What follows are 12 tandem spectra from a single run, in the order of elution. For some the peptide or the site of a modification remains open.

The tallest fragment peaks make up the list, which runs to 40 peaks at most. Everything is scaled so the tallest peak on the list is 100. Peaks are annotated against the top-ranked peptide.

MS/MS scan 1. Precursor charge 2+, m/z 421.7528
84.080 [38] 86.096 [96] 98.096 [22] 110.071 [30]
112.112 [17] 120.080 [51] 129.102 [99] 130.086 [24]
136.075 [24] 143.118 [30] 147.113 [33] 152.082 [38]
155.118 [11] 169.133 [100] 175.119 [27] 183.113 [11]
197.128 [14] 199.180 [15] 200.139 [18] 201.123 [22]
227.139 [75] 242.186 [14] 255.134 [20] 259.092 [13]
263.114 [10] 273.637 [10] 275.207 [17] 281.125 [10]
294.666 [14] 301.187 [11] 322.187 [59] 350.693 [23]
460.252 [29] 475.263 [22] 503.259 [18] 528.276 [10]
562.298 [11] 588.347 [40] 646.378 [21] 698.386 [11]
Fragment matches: 147.113 -> y1 | 275.207 -> y2 | 646.378 -> y5 | 197.128 -> b2 | 129.102 -> y1-H2O | 130.086 -> y1-NH3 | 169.133 -> a2 | 84.080 -> imm K-NH3 | 86.096 -> imm L/I
Leading candidate: (+26.02)-GLEELKK 15%; or (+26.02)-GLEEIKK 15%
I/L variants: identical fragment masses.

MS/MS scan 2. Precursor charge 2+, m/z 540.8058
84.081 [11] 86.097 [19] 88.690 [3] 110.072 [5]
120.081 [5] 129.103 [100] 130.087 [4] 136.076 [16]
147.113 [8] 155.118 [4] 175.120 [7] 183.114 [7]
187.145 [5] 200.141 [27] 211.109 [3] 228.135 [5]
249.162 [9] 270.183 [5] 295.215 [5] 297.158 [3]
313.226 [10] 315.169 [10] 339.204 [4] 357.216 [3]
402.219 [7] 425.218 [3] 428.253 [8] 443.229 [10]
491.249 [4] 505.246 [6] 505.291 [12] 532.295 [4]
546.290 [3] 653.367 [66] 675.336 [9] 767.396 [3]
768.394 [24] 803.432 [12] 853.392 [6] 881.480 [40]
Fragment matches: 147.113 -> y1 | 315.169 -> y3 | 443.229 -> y4 | 653.367 -> y6 | 768.394 -> y7 | 881.480 -> y8 | 505.291 -> y9²⁺ | 200.141 -> b2 | 313.226 -> b3 | 428.253 -> b4 | 129.103 -> y1-H2O | 130.087 -> y1-NH3 | 297.158 -> y3-H2O | 425.218 -> y4-H2O | 183.114 -> b2-NH3 | 295.215 -> b3-H2O | 532.295 -> precursor-NH3²⁺ | 339.204 -> internal-PLQ | 357.216 -> internal-KID | 84.081 -> imm K-NH3 | 86.097 -> imm L/I
Leading candidate: AKIDPLQE(-18.01)GK 90%

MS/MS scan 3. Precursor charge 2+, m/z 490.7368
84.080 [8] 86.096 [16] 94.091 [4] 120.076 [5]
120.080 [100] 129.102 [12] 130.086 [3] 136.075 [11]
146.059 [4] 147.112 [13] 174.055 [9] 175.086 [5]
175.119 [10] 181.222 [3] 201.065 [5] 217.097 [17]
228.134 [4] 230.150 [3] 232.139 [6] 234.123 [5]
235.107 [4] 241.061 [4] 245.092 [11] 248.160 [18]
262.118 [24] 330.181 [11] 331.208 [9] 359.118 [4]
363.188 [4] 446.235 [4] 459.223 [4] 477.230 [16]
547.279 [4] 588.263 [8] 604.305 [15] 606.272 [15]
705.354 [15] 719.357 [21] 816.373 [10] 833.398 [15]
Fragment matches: 147.112 -> y1 | 248.160 -> y2 | 363.188 -> y3 | 477.230 -> y4 | 606.272 -> y5 | 719.357 -> y6 | 833.398 -> y7 | 262.118 -> b2 | 129.102 -> y1-H2O | 130.086 -> y1-NH3 | 230.150 -> y2-H2O | 459.223 -> y4-H2O | 588.263 -> y5-H2O | 816.373 -> y7-NH3 | 245.092 -> b2-NH3 | 234.123 -> a2 | 228.134 -> internal-NI | 359.118 -> internal-ENN(+0.98) | 84.080 -> imm K-NH3 | 86.096 -> imm L/I | 120.080 -> imm F
Leading candidate: FNIENN(+0.98)TK 98%

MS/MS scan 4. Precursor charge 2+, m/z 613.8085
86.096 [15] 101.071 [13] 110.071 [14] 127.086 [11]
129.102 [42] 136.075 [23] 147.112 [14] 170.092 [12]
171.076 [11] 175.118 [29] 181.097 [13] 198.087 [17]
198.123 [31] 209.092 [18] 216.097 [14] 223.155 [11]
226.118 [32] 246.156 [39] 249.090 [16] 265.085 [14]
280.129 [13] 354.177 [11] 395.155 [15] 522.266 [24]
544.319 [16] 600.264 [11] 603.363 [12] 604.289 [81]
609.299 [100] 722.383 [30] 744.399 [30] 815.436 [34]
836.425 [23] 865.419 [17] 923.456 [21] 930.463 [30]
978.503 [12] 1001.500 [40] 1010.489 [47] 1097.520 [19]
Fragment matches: -
Leading candidate: no peptide assigned

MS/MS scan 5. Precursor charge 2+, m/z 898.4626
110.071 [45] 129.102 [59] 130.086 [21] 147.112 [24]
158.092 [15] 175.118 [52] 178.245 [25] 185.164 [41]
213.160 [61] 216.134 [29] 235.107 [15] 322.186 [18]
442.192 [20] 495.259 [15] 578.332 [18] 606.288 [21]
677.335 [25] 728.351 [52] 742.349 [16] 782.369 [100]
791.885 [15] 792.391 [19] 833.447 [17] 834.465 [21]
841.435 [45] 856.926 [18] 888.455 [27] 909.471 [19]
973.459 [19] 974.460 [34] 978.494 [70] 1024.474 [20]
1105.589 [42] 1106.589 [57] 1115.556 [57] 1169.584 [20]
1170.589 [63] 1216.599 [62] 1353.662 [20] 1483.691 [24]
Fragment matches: 175.118 -> y1 | 322.186 -> y2 | 728.351 -> y5 | 841.435 -> y6 | 978.494 -> y7 | 1115.556 -> y8 | 1216.599 -> y9 | 1353.662 -> y10 | 677.335 -> y10²⁺ | 213.160 -> b2 | 578.332 -> b5 | 158.092 -> y1-NH3 | 1105.589 -> b10-H2O | 185.164 -> a2 | 888.455 -> precursor-H2O²⁺ | 110.071 -> imm H | 1106.589 -> b10-H2O 13C
Leading candidate: IVVEHTHHIGWYFR isolated at M+2 90%

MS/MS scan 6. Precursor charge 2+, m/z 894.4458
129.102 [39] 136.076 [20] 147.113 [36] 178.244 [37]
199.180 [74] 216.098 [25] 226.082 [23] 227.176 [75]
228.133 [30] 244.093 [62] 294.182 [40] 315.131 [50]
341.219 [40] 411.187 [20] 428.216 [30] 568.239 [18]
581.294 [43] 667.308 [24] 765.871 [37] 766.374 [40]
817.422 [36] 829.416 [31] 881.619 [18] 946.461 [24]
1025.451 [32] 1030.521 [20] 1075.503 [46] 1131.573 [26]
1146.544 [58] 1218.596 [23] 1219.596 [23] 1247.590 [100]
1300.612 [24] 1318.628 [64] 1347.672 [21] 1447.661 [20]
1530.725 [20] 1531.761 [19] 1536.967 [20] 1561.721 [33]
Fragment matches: -
Leading candidate: no confident match

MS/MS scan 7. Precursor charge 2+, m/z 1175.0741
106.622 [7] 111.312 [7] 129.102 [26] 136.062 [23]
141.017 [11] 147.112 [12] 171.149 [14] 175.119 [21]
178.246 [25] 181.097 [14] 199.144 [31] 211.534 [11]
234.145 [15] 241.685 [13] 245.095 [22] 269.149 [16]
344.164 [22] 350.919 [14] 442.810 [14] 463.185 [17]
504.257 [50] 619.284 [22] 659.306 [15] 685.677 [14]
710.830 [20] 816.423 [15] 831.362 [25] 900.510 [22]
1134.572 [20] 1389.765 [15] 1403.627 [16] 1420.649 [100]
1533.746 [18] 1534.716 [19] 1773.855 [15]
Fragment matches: 175.119 -> y1 | 504.257 -> y3 | 619.284 -> y4 | 831.362 -> y6 | 1420.649 -> y11 | 710.830 -> y11²⁺ | 1533.746 -> y12 | 199.144 -> b2 | 816.423 -> b8 | 1403.627 -> y11-NH3 | 171.149 -> a2
Leading candidate: VVVTNGM(+15.99)VIPNYSKPDDWE(+14.02)R 40%

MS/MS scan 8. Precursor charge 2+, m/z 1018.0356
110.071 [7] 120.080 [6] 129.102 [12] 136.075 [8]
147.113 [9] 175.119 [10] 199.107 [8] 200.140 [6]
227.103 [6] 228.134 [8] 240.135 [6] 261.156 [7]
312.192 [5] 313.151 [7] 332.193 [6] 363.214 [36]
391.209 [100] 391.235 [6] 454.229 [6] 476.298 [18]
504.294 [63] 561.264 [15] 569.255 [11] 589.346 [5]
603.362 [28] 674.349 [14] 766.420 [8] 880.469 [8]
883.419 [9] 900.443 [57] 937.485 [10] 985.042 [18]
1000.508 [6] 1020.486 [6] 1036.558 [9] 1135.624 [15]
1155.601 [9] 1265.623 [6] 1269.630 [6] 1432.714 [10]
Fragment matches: 147.113 -> y1 | 261.156 -> y2 | 332.193 -> y3 | 561.264 -> y5 | 674.349 -> y6 | 900.443 -> y8 | 1155.601 -> y11 | 1432.714 -> y13 | 391.209 -> b4 | 504.294 -> b5 | 603.362 -> b6 | 766.420 -> b7 | 880.469 -> b8 | 937.485 -> b9 | 1036.558 -> b10 | 1135.624 -> b11 | 129.102 -> y1-H2O | 883.419 -> y8-NH3 | 363.214 -> a4 | 476.298 -> a5 | 199.107 -> internal-PE-CO | 200.140 -> internal-IN-CO | 227.103 -> internal-PE | 228.134 -> internal-IN | 454.229 -> internal-PEIN | 569.255 -> internal-PEIND | 110.071 -> imm H | 136.075 -> imm Y
Leading candidate: (+26.02)-LGGHIVYNGVVPEINDANK 80%

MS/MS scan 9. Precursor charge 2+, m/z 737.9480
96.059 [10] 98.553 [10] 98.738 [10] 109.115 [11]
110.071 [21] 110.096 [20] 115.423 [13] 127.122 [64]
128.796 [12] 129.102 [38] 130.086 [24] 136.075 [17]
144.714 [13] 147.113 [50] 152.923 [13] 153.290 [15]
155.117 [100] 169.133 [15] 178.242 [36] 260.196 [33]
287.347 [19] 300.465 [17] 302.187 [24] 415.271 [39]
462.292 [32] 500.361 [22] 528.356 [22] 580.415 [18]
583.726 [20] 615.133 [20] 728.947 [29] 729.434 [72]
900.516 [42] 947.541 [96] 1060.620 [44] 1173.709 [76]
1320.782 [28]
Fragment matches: 147.113 -> y1 | 260.196 -> y2 | 462.292 -> y4 | 947.541 -> y9 | 1060.620 -> y10 | 1173.709 -> y11 | 1320.782 -> y12 | 155.117 -> b1 | 302.187 -> b2 | 415.271 -> b3 | 528.356 -> b4 | 900.516 -> b8 | 129.102 -> y1-H2O | 130.086 -> y1-NH3 | 127.122 -> a1 | 500.361 -> a4 | 728.947 -> precursor-H2O²⁺ | 729.434 -> precursor-NH3²⁺
Leading candidate: (+26.02)-KFLLGSVELTTLK 90%

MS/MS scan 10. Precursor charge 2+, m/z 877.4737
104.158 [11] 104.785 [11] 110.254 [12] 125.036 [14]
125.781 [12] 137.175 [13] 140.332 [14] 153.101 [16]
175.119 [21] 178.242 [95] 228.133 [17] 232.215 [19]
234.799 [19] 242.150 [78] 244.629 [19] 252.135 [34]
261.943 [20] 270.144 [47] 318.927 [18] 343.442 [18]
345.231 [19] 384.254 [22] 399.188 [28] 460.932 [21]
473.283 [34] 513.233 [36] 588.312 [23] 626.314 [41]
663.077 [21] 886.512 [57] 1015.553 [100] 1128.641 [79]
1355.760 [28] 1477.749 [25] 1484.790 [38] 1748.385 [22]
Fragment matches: 175.119 -> y1 | 473.283 -> y4 | 588.312 -> y5 | 886.512 -> y8 | 1015.553 -> y9 | 1128.641 -> y10 | 1355.760 -> y12 | 1484.790 -> y13 | 270.144 -> b2 | 399.188 -> b3 | 513.233 -> b4 | 626.314 -> b5 | 252.135 -> b2-H2O | 242.150 -> a2 | 228.133 -> internal-NL
Leading candidate: (+42.01)-NIENLIEGIKDLANR 85%

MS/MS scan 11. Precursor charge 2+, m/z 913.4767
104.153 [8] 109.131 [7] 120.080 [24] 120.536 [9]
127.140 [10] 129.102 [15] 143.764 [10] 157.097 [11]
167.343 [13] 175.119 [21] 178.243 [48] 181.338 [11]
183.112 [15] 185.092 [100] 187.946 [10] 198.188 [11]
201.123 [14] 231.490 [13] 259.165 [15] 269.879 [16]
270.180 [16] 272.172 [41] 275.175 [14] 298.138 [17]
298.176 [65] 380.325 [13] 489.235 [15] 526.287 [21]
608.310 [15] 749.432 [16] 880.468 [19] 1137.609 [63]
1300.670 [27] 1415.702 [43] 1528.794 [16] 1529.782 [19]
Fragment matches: 175.119 -> y1 | 749.432 -> y6 | 880.468 -> y7 | 1137.609 -> y10 | 1300.670 -> y11 | 1415.702 -> y12 | 1528.794 -> y13 | 185.092 -> b2 | 298.176 -> b3 | 526.287 -> b5 | 157.097 -> a2 | 270.180 -> a3 | 183.112 -> internal-SL-H2O | 201.123 -> internal-SL
Leading candidate: (+26.02)-TGIIDYGSLMYLGLQR 85%

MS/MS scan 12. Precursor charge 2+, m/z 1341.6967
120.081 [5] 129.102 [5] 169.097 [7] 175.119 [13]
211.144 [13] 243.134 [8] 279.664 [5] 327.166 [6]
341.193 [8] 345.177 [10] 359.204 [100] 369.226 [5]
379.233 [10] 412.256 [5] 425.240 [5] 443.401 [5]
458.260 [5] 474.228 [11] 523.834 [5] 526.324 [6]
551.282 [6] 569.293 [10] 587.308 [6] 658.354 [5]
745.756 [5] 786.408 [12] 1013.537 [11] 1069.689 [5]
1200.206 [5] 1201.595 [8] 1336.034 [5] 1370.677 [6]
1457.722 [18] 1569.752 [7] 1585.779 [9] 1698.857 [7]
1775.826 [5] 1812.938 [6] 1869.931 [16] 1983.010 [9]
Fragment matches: -
Leading candidate: no reliable match

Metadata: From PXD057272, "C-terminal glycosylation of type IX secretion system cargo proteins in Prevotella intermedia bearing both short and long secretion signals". The sample originates from Prevotella intermedia ATCC 25611 = DSM 20706. The study characterises C-terminal glycosylation and signal cleavage of type IX secretion system cargo proteins in Prevotella intermedia, which carry short or long C-terminal signal domains. Membrane and outer membrane vesicle fractions were partially deglycosylated, separated by SDS-PAGE into gel segments and analysed by LC-MS/MS; culture fluid proteins below 10 kDa were analysed to locate cleavage sites. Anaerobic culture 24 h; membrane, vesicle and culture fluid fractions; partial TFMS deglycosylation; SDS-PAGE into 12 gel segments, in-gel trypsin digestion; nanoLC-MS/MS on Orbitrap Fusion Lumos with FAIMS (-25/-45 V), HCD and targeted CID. Conditions of this sample: strain: ATCC 25611; medium: brain-heart infusion and tryptic soy broth with hemin, vitamin K and cysteine; time: 24 h growth. The protein sample was treated with trypsin for digestion. The instrument in this experiment was Orbitrap Fusion Lumos.